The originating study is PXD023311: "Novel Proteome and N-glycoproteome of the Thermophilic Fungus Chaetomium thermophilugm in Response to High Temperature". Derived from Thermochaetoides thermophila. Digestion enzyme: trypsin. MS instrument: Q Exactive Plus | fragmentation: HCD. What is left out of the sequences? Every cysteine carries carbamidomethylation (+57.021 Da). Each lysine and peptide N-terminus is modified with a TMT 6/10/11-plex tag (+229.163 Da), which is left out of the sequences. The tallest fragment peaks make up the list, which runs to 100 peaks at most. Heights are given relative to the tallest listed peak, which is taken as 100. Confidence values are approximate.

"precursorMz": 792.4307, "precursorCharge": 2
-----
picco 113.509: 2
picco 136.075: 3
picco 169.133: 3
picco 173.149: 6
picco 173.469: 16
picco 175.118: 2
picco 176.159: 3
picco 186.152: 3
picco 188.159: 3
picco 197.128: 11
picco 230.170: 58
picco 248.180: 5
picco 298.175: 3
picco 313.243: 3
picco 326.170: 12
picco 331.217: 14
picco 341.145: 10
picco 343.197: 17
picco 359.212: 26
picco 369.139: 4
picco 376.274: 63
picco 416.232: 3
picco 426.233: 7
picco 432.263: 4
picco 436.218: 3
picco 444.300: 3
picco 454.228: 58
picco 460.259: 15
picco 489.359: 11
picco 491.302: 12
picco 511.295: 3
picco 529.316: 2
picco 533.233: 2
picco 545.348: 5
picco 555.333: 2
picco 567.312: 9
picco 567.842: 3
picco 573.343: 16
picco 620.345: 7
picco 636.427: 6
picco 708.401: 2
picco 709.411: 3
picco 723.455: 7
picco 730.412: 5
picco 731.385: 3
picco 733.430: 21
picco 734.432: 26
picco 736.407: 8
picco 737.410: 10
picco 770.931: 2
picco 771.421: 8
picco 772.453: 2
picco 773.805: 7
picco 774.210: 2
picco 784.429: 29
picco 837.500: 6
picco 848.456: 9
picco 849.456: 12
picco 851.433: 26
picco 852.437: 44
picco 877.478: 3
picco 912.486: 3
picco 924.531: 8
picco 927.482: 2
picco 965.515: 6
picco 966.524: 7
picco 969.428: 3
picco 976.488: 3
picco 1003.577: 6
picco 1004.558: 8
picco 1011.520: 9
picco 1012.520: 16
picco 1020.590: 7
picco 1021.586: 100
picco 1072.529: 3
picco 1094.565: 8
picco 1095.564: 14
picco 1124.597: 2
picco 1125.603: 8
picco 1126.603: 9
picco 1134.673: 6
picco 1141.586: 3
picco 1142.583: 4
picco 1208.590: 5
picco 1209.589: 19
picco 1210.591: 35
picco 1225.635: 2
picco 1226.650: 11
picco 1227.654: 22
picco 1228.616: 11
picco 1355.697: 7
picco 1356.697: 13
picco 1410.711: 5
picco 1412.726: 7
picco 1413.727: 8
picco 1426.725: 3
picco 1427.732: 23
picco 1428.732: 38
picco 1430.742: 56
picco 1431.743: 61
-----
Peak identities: {"376.274": "y1+ +K", "491.302": "y2+ +D", "620.345": "y3+ +E", "733.430": "y4+ +L", "848.456": "y5+ +D", "1011.520": "y6+ +Y", "1124.597": "y7+ +L", "359.212": "b1+ +E", "460.259": "b2+ +T", "573.343": "b3+ +L", "736.407": "b4+ +Y", "851.433": "b5+ +D", "1208.590": "b8+ +LED", "555.333": "b3-H2O+", "331.217": "a1+", "432.263": "a2+", "545.348": "a3+", "136.075": "immonium Y", "230.170": "cleaved tag"}
Hits:
1) ETLYDLEDK - 99%
PTMs: only the fixed ones; Theoretical neutral mass: 1582.8496 Da; Mass error: -1.7 ppm; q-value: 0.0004